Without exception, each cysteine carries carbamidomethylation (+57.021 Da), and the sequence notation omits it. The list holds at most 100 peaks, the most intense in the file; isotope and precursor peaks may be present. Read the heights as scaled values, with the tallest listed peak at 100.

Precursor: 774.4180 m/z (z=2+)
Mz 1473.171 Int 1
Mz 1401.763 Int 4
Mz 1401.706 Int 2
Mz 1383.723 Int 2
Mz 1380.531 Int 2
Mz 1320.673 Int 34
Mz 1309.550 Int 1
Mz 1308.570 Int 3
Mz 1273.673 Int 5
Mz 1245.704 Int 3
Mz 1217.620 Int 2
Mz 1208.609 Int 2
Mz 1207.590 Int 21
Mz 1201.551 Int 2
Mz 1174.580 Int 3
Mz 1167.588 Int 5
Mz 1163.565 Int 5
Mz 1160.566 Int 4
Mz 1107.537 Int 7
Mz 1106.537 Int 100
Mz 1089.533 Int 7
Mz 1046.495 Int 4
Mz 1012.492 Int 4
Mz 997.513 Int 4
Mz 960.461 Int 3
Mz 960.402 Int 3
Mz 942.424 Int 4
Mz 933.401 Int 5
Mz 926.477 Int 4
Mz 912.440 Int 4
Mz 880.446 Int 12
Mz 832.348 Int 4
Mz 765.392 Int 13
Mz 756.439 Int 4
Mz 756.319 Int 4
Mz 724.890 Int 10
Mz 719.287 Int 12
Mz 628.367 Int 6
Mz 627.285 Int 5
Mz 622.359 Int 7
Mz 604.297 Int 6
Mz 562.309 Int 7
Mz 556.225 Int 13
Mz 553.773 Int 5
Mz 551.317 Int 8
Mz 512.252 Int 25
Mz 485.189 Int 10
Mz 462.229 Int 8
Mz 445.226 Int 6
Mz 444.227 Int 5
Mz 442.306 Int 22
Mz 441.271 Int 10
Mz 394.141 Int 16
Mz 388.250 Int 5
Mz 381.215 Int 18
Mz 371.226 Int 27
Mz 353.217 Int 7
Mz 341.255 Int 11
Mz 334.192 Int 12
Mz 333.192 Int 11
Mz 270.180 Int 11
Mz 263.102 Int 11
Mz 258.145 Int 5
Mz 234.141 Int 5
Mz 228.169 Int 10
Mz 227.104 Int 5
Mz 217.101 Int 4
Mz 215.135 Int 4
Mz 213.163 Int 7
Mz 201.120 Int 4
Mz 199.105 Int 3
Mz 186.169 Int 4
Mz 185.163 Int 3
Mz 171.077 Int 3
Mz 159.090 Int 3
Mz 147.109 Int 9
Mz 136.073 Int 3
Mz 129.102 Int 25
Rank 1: VKLTPEEEAYLQK (99%)
Modifications: none
Molecular formula: C70H114N16O23
Calculated monoisotopic mass: 1546.8243 Da
Error: -1.8 ppm
Matched intensity: 56%
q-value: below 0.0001
Protein: L-lactate dehydrogenase (LDHAL6B, A0A0K0KW08)
Location: 355-367
Precursor neutral mass: 1546.821 Da
Annotated peaks: y9 = 1106.537, y11 = 1320.673, y3-NH3 = 371.226, y1-H2O = 129.102, b4 = 442.306, y10 = 1207.590, int(PEEEA) = 556.225, int(PEEEAY) = 719.287, y7 = 880.446, b3 = 341.255, b2 = 228.169, int(PEEE) = 485.189, y12++ = 724.890, y4 = 551.317, y9 M+1 = 1107.537, y5 = 622.359, y10++ = 604.297, int(PE) = 227.104, y2-NH3 = 258.145, y3 = 388.250, y9++ = 553.773, b11 = 1273.673, b10 = 1160.566, b8 = 926.477, b9 = 997.513, Imm-Y = 136.073, b12 = 1401.706, b12-H2O = 1383.723

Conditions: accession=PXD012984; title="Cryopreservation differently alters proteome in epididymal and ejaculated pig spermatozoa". The origin of the sample is Sus scrofa domesticus. The sample: material: spermatozoa. Protein cleavage by trypsin. Note that the instrument was TripleTOF 5600.